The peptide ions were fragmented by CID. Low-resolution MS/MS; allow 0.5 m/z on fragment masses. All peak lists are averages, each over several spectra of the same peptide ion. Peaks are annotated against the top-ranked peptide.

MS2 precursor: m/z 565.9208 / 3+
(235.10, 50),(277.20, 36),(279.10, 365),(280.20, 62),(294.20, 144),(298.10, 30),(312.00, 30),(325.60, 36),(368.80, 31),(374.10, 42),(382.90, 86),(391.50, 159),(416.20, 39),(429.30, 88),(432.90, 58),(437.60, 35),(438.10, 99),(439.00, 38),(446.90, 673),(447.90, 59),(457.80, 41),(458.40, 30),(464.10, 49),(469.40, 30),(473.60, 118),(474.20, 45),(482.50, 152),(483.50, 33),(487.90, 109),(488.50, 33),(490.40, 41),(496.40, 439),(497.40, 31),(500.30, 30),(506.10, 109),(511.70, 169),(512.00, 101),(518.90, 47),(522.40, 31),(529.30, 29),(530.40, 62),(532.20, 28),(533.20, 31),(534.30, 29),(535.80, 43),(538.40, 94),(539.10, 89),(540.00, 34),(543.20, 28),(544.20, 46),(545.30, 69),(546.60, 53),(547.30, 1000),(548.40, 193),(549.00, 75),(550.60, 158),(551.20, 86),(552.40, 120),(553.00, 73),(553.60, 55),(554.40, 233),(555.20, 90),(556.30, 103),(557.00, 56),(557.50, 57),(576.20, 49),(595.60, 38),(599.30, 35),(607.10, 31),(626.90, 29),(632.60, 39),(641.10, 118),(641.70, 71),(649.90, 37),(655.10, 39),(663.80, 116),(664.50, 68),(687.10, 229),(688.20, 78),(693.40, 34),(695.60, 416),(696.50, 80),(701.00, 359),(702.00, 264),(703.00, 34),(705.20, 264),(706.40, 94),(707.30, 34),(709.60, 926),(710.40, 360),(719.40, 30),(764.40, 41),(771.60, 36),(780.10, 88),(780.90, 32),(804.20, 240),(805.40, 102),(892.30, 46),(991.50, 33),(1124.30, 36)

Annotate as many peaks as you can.
b_11^2	709.60
b_7^2	446.90
b_8^2	496.40
y_2	279.10
y_5	705.20
y_6	804.20
b_2	294.20
b_10^2	641.10
y_12^2	780.10
b_6^2	382.90
y_4	576.20
b_7	892.30
b_4	490.40
b_6	764.40
y_3	416.20
b_8	991.50

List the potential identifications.
HRPVC[Carbamidomethyl]NQVEC[Carbamidomethyl]HPY, confident

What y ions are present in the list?
y2, y3, y4, y5, y6 and y12.

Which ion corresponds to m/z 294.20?
Ion b_2 is the peak at m/z 294.20: the first 2 residues (HR), charge 1+.

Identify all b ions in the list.
b2, b4, b6, b7, b8, b10 and b11.